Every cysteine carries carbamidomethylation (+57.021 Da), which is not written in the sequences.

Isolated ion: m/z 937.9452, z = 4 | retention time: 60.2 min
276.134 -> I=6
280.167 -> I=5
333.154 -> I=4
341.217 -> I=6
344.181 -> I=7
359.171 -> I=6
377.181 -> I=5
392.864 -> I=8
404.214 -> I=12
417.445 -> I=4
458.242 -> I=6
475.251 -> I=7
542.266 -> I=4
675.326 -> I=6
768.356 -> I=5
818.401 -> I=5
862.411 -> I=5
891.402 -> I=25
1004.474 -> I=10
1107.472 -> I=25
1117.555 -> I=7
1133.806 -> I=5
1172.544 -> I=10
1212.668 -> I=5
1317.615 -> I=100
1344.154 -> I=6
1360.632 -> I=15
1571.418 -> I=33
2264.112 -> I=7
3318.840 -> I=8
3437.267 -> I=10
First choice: FGATVDFSIACHEIVGKNENELPLSESEAEAAGEK
Probability correct: 0.90
Precursor error: -1.5 ppm
Matched intensity: 57%
Bonds covered: 9 of 34
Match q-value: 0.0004
Taxon: Schistosoma mansoni
Neutral mass: 3747.752 Da
Marked peaks: 276.134 (b3), 359.171 (b4-H2O), 377.181 (b4), 404.214 (y4), 458.242 (b5-H2O), 475.251 (y5), 675.326 (y7), 891.402 (y9), 1004.474 (y28+++), 1107.472 (y11), 1317.615 (y13)

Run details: Sample source (organism): Schistosoma mansoni. Experimental condition: material: esophageal fragment; time: adult, 45 days after mouse infection. Digestion protease: trypsin.